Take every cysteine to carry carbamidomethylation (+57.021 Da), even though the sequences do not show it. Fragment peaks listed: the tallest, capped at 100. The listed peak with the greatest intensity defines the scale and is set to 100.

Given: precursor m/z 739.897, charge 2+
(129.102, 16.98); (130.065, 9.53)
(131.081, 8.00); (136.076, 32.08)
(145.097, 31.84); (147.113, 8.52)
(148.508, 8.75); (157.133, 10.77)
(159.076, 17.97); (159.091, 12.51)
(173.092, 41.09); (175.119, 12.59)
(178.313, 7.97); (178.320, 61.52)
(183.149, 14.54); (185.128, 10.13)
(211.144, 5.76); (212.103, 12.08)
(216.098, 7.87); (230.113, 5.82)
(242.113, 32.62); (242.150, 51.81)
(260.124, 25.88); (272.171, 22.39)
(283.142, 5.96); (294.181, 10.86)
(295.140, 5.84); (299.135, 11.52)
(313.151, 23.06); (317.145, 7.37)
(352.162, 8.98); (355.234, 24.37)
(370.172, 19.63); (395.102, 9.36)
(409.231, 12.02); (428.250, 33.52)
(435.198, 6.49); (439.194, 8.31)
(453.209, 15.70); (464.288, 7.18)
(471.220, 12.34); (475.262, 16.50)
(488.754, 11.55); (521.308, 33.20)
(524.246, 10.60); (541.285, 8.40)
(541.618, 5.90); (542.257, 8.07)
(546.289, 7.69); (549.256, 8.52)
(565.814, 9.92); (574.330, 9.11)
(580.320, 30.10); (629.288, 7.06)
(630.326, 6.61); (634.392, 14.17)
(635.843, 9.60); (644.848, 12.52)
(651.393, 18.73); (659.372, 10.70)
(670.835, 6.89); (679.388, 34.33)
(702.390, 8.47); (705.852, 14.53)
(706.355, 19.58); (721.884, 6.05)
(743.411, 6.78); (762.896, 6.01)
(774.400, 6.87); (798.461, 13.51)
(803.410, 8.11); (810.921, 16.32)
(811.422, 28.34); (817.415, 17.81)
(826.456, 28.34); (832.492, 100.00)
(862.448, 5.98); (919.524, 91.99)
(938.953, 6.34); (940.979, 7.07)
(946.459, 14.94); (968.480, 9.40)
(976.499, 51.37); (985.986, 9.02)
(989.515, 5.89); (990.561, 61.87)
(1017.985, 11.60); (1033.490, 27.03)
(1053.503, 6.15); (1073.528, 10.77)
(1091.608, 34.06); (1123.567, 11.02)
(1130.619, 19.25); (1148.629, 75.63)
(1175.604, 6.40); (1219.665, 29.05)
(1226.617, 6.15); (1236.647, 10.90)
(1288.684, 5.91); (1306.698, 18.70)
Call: TASAGTASPTLGGLFK
Confidence: 99%
Formula: C65H107N17O22
Monoisotopic mass: 1477.7777 Da
Matched intensity: 45%
Bond coverage: 12 of 15
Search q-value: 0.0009
Peak identities:
y1-H2O 129.10
internal AS-CO 131.08
a2 145.10
y1 147.11
internal AS 159.08
b2 173.09
internal ASA-H2O 212.10
internal SAG 216.10
internal ASA 230.11
b3-H2O 242.11
b3 260.12
y2 294.18
b4-H2O 313.15
internal SAGT 317.15
b5-H2O 370.17
y4 464.29
b6-H2O 471.22
y5 521.31
b7-H2O 542.26
y12-H2O 2+ 565.81
b8-H2O 629.29
y6 634.39
y14-H2O 2+ 644.85
y8 832.49
y9 919.52
y10 990.56
y11 1091.61
y12-H2O 1130.62
y12 1148.63
y13 1219.67
y14-H2O 1288.68
y14 1306.70

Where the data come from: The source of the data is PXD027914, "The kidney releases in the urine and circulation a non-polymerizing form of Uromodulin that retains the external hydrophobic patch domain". Conditions of this sample: organism: Homo sapiens; method: Orbitrap Fusion Lumos, trypsin digest, EThcD. The protease used was trypsin. Note that fragmentation was by HCD.